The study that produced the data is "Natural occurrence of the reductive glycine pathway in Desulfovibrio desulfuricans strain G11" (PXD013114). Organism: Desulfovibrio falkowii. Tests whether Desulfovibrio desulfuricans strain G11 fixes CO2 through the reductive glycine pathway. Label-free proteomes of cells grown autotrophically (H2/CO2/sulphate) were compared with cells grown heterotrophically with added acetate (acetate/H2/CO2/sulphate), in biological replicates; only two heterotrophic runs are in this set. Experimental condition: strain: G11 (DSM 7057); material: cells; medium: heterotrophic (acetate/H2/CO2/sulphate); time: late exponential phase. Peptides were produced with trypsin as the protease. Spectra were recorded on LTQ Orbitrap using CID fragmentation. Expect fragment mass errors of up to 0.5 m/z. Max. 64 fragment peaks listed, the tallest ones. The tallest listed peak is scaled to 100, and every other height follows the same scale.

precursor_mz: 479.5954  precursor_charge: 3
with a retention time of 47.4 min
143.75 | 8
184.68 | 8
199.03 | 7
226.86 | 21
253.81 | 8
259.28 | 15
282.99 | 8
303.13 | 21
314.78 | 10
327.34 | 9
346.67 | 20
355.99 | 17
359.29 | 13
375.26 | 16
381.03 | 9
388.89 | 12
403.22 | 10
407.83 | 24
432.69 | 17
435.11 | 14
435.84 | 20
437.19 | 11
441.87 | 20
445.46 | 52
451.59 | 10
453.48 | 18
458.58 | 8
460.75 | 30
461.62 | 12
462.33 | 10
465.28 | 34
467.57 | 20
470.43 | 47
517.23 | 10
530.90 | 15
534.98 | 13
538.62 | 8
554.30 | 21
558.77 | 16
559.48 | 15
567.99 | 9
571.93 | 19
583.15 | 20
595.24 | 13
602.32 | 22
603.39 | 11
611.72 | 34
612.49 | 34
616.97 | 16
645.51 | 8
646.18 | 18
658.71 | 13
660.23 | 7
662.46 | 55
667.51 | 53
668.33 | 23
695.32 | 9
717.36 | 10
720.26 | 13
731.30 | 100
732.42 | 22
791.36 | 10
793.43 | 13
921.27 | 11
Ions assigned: 303.13 y2, 517.23 y4, 259.28 y4++, 646.18 y5, 717.36 y6, 359.29 y6++, 554.30 y9++, 611.72 y10++, 662.46 y11++, 720.26 b6, 791.36 b7, 460.75 b8++, 567.99 b10++
Match: LTDKYVAEVDKR - confident, 99%
Modifications: none | Error: -1.9 ppm | Bond coverage: 7 of 11 | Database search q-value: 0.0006 | Protein: Ribosome-recycling factor (frr, A0ABQ0EA64) | Taxon: Desulfovibrio falkowii | Precursor neutral mass: 1435.764 Da | Residues whose order the peaks leave open: K4-V6, V9-D10, K11-R12